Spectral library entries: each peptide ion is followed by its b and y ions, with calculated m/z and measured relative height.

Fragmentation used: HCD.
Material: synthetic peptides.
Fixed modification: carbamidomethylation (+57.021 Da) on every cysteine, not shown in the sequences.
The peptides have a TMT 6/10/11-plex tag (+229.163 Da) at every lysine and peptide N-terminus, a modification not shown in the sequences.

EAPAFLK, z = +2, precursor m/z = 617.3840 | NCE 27
359.213 | 70 (b(1)+)
376.276 | 37 (y(1)+)
402.763 | 5 (y(5)++)
430.250 | 100 (b(2)+)
438.281 | 3 (y(6)++)
489.360 | 13 (y(2)+)
527.303 | 4 (b(3)+)
598.340 | 9 (b(4)+)
636.428 | 11 (y(3)+)
707.465 | 4 (y(4)+)
745.408 | 9 (b(5)+)
804.518 | 59 (y(5)+)
858.492 | 8 (b(6)+)
875.555 | 24 (y(6)+)

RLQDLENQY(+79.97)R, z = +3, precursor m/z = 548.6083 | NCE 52
175.119 | 54 (y(1)+)
193.639 | 31 (b(1)++)
250.181 | 5 (b(2)++)
314.211 | 15 (b(3)++)
371.724 | 100 (b(4)++)
386.271 | 8 (b(1)+)
418.149 | 15 (y(2)+)
428.266 | 8 (b(5)++)
492.787 | 12 (b(6)++)
499.355 | 27 (b(2)+)
546.207 | 6 (y(3)+)
549.809 | 5 (b(7)++)
627.414 | 4 (b(3)+)
660.250 | 9 (y(4)+)
742.441 | 10 (b(4)+)
789.293 | 2 (y(5)+)
855.525 | 1 (b(5)+)
902.377 | 2 (y(6)+)
984.568 | 1 (b(6)+)
1098.610 | 1 (b(7)+)

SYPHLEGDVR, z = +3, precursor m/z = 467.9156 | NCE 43
175.119 | 22 (y(1)+)
274.187 | 66 (y(2)+)
317.202 | 31 (b(1)+)
357.692 | 5 (b(4)++)
446.236 | 4 (y(4)+)
480.266 | 100 (b(2)+)
575.278 | 6 (y(5)+)
577.318 | 6 (b(3)+)
688.362 | 7 (y(6)+)
714.377 | 3 (b(4)+)
825.421 | 2 (y(7)+)

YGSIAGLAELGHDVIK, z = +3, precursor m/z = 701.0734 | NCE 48
376.276 | 68 (y(1)+)
393.234 | 18 (b(1)+)
420.761 | 4 (y(5)++)
449.271 | 1 (y(6)++)
450.255 | 15 (b(2)+)
489.360 | 43 (y(2)+)
537.287 | 59 (b(3)+)
588.428 | 30 (y(3)+)
650.371 | 46 (b(4)+)
703.455 | 26 (y(4)+)
721.408 | 33 (b(5)+)
778.430 | 100 (b(6)+)
840.514 | 3 (y(5)+)
891.514 | 25 (b(7)+)
897.536 | 4 (y(6)+)
962.551 | 15 (b(8)+)
1091.593 | 12 (b(9)+)
1204.677 | 2 (b(10)+)
1261.699 | 2 (b(11)+)

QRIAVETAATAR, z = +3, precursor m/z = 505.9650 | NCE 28
175.119 | 97 (y(1)+)
246.156 | 6 (y(2)+)
257.669 | 37 (b(2)++)
295.666 | 8 (y(6)++)
314.211 | 11 (b(3)++)
347.204 | 13 (y(3)+)
349.729 | 23 (b(4)++)
399.263 | 21 (b(5)++)
418.241 | 44 (y(4)+)
463.785 | 100 (b(6)++)
489.278 | 35 (y(5)+)
514.309 | 32 (b(7)++)
549.827 | 35 (b(8)++)
579.833 | 5 (y(11)++)
585.346 | 73 (b(9)++)
590.326 | 68 (y(6)+)
635.869 | 69 (b(10)++)
671.388 | 53 (b(11)++)
719.368 | 26 (y(7)+)
818.437 | 13 (y(8)+)
889.474 | 6 (y(9)+)
1002.558 | 8 (y(10)+)

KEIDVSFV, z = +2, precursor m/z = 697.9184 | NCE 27
265.155 | 10 (y(2)+)
352.187 | 2 (y(3)+)
472.794 | 100 (b(4)++)
522.329 | 43 (b(5)++)
565.845 | 73 (b(6)++)
587.428 | 3 (b(1)+)
639.379 | 73 (b(7)++)
716.471 | 2 (b(2)+)
829.555 | 2 (b(3)+)
944.582 | 5 (b(4)+)
1043.650 | 6 (b(5)+)
1130.682 | 5 (b(6)+)

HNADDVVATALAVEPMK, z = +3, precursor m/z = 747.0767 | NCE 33
302.688 | 7 (y(3)++)
376.276 | 20 (y(1)+)
391.685 | 22 (b(5)++)
441.219 | 42 (b(6)++)
490.754 | 37 (b(7)++)
507.316 | 8 (y(2)+)
526.272 | 34 (b(8)++)
576.796 | 22 (b(9)++)
604.369 | 100 (y(3)+)
612.315 | 13 (b(10)++)
668.857 | 12 (b(11)++)
704.375 | 5 (b(12)++)
733.412 | 32 (y(4)+)
782.363 | 5 (b(5)+)
832.480 | 25 (y(5)+)
881.431 | 18 (b(6)+)
903.517 | 16 (y(6)+)
980.500 | 10 (b(7)+)
1016.601 | 8 (y(7)+)
1051.537 | 5 (b(8)+)
1223.622 | 3 (b(10)+)
1336.706 | 4 (b(11)+)

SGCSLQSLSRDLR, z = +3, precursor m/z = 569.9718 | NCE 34
175.119 | 12 (y(1)+)
288.203 | 90 (y(2)+)
317.202 | 1 (b(1)+)
534.254 | 3 (b(3)+)
621.286 | 10 (b(4)+)
653.343 | 1 (b(10)++)
696.357 | 1 (y(12)++)
710.856 | 100 (b(11)++)
734.370 | 4 (b(5)+)
767.398 | 3 (b(12)++)

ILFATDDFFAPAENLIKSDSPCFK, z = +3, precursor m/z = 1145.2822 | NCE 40
343.254 | 100 (b(1)+)
376.276 | 36 (y(1)+)
456.338 | 87 (b(2)+)
523.344 | 18 (y(2)+)
603.407 | 65 (b(3)+)
674.444 | 39 (b(4)+)
683.375 | 8 (y(3)+)
713.892 | 7 (y(8)++)
770.434 | 5 (y(9)++)
775.492 | 13 (b(5)+)
780.428 | 50 (y(4)+)
826.976 | 5 (y(10)++)
867.460 | 65 (y(5)+)
883.997 | 3 (y(11)++)
890.518 | 29 (b(6)+)
982.487 | 12 (y(6)+)
1005.545 | 85 (b(7)+)
1032.564 | 15 (y(14)++)
1068.082 | 6 (y(15)++)
1069.519 | 31 (y(7)+)
1152.614 | 39 (b(8)+)
1272.664 | 8 (y(18)++)
1299.682 | 25 (b(9)+)
1370.719 | 21 (b(10)+)
1426.776 | 13 (y(8)+)
1539.860 | 3 (y(9)+)
1652.945 | 2 (y(10)+)

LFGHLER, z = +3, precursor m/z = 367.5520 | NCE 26
175.119 | 21 (y(1)+)
277.656 | 42 (y(4)++)
304.162 | 30 (y(2)+)
306.167 | 8 (y(5)++)
342.705 | 25 (b(4)++)
343.254 | 27 (b(1)+)
379.701 | 7 (y(6)++)
399.247 | 3 (b(5)++)
417.246 | 100 (y(3)+)
463.768 | 2 (b(6)++)
490.323 | 19 (b(2)+)
547.344 | 86 (b(3)+)
554.305 | 8 (y(4)+)
611.326 | 8 (y(5)+)
684.403 | 6 (b(4)+)
758.394 | 5 (y(6)+)